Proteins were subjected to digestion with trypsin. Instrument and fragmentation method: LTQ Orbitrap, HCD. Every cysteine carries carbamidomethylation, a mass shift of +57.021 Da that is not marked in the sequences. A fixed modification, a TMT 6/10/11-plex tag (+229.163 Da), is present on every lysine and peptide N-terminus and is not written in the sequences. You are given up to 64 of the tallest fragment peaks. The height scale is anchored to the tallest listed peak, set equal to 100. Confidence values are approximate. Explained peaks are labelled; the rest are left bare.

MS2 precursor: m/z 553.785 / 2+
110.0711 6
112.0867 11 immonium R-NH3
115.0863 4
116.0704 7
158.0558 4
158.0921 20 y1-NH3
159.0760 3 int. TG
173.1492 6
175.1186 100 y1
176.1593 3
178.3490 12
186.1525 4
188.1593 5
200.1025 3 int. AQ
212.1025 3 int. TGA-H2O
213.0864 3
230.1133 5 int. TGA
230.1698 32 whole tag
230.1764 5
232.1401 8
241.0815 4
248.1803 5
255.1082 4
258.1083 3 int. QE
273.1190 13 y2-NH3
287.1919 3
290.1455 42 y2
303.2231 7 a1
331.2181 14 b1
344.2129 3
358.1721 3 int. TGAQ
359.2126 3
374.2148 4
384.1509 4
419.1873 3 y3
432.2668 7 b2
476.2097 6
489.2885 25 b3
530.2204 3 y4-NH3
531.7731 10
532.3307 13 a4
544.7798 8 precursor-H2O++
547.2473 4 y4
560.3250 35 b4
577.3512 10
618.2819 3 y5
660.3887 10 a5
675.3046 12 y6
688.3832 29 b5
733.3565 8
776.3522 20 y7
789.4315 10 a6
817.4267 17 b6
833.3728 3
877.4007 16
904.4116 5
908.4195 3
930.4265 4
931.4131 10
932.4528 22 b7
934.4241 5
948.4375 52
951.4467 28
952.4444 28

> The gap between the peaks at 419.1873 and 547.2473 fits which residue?
With a residue mass of 128.0586, glutamine (Q) matches the gap of 128.0600.

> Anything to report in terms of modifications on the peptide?
No reportable modification.

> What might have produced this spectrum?
TTGAQEDR
Match probability: 0.99
Alternative assignments: none

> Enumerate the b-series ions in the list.
b1, b2, b3, b4, b5, b6 and b7.